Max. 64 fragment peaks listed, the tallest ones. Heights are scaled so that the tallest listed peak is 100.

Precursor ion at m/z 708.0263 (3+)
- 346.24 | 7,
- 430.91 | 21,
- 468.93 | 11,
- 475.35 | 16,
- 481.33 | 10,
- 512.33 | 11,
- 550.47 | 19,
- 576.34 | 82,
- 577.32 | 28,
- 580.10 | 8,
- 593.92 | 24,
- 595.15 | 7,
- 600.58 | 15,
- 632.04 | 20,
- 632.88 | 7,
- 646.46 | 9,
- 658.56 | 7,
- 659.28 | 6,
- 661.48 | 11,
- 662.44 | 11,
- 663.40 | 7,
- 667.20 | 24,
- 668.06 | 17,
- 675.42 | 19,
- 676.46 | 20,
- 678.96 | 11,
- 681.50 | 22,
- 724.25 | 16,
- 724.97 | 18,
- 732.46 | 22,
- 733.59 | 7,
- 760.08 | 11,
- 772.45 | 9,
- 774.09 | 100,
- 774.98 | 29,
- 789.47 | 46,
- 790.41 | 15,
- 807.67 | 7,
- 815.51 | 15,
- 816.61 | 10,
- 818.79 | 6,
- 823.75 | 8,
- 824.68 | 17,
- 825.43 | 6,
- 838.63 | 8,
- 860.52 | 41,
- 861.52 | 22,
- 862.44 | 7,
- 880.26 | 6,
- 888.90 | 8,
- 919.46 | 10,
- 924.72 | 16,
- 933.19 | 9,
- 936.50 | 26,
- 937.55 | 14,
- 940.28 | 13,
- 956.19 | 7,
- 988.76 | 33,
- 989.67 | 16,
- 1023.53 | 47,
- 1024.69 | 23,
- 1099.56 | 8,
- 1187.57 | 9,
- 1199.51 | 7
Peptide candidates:
  [Delta:H(2)C(2)]-LTLHGLAQYYM[Oxidation]NVTEAQK	0.60
Peak annotations: 346.24 [y3], 430.91 [b8 2+], 468.93 [y8 2+], 475.35 [y4], 512.33 [b9 2+], 550.47 [y9 2+], 576.34 [y5], 577.32 [y5 M+1], 593.92 [b10 2+], 632.04 [y10 2+], 661.48 [b6], 675.42 [y6], 724.25 [b12 2+], 732.46 [b7], 733.59 [b7 M+1], 772.45 [y7-NH3], 774.09 [b13 2+], 789.47 [y7], 790.41 [y7 M+1], 815.51 [b14-H2O 2+], 824.68 [b14 2+], 860.52 [b8], 861.52 [b8 M+1], 888.90 [b15 2+], 919.46 [y8-NH3], 924.72 [b16 2+], 936.50 [y8], 937.55 [y8 M+1], 988.76 [b17 2+], 1023.53 [b9], 1024.69 [b9 M+1], 1099.56 [y9]

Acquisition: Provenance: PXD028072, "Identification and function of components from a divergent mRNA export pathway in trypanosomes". The sample was sourced from Trypanosoma cruzi Dm28c. Sample conditions: strain: Dm28c; treatment: pull-down bait TcSub2. Enzyme used for proteolysis: trypsin. Which instrument? LTQ Orbitrap XL ETD. Low-resolution MS/MS; allow 0.5 m/z on fragment masses.